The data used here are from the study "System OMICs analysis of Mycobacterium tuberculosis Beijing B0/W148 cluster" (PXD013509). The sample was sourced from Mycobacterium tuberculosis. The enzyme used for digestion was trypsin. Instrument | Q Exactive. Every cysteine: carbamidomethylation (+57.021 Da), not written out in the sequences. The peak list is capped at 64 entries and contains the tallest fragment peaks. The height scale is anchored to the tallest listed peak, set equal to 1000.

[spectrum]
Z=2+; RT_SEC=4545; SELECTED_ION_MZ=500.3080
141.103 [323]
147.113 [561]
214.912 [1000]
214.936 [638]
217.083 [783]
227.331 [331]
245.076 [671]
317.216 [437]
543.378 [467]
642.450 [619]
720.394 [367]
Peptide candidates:
  DEIVLLGLK (99%)
Molecular formula: C46H82N10O14 | Theoretical neutral mass: 998.6012 Da | Error: +0.2 ppm | Intensity explained: 57% | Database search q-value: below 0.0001 | From protein: Uncharacterized protein Rv2627c (Rv2627c, P9WL67)
Ion assignments: 217.083 = a2, 245.076 = b2, 642.450 = y6, 147.113 = y1, 543.378 = y5, 317.216 = y3